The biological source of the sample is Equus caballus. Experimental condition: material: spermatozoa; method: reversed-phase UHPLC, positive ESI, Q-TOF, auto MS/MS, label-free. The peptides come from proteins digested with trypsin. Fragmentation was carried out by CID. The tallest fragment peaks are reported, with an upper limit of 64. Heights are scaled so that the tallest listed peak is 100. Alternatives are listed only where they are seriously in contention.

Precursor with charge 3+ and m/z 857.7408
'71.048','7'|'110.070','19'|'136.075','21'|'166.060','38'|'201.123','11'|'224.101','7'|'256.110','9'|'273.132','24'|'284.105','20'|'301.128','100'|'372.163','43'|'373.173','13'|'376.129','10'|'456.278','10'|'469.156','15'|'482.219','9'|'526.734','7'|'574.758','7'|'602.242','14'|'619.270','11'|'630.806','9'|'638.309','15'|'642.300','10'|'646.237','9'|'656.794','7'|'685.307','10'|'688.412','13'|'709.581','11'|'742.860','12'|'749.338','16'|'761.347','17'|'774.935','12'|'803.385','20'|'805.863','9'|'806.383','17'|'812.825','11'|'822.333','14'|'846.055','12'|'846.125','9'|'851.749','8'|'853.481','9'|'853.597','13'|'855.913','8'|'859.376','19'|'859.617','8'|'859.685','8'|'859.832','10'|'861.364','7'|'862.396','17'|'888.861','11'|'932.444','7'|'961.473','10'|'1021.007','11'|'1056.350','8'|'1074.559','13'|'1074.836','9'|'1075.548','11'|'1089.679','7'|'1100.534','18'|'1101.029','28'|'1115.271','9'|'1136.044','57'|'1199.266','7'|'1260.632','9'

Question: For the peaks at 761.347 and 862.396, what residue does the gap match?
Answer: Between the peaks lies a gap of 101.049, matching threonine (T), for which the residue mass is 101.048.

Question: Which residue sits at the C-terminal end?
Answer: R = arginine.

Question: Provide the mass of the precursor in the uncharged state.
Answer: 2570.201 Da, from (m/z − 1.00728) × 3.

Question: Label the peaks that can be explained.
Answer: 482.219 is y3 +C[+57.0215]FR, 619.270 is y4 +H, 761.347 is y6 +AA, 862.396 is y7 +T, 961.473 is y8 +V, 1074.559 is y9 +L, 1260.632 is y10 +W, 742.860 is y12^2 +SH, 1100.534 is y19^2, 1136.044 is y20^2 +A, 803.385 is y21^3 +H, 301.128 is b2 +YH, 372.163 is b3 +A, 646.237 is b6 +C[+57.0215]GG, 749.338 is b13^2, 602.242 is y4-NH3, 932.444 is b17-H2O^2, 273.132 is a2, 851.749 is p-H2O^3, 201.123 is int VT, 376.129 is int C[+57.0215]GGT, 110.070 is imm(H), 136.075 is imm(Y), 1101.029 is y19^2 13C

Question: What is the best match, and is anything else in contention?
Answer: YHAC[+57.0215]GGTLLNSHWLVTAAHC[+57.0215]FR (very high, 99%)